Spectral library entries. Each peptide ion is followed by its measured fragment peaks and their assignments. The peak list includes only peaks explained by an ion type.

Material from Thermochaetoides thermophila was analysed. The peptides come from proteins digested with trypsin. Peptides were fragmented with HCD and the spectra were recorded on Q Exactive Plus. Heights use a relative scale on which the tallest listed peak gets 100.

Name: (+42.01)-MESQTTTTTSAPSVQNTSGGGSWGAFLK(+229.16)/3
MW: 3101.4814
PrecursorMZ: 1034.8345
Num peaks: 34
146.0636 11 a1
159.0918 10 immonium W
167.0816 11 int. PS-H2O
174.0584 32 b1
185.0922 27 int. PS
216.0981 17 int. SQ
230.1704 21 cleaved tag
303.1010 43 b2
327.1300 20 int. ESQ-H2O
345.1404 12 int. ESQ
372.1229 15 b3-H2O
376.2758 74 y1
390.1329 19 b3
412.2191 16 int. PSVQ
489.3604 51 y2
500.1809 12 b4-H2O
518.1921 16 b4
526.2625 10 int. PSVQN
601.2294 21 b5-H2O
619.2406 32 b5
636.4290 65 y3
702.2779 33 b6-H2O
707.4662 30 y4
764.4880 100 y5
803.3262 18 b7-H2O
904.3745 12 b8-H2O
950.5676 35 y6
961.5050 10 y17^2
1037.6005 18 y7
1094.6205 18 y8
1151.6448 14 y9
1208.6648 30 y10
1295.6963 30 y11
1396.7498 11 y12
Reliability: 0.99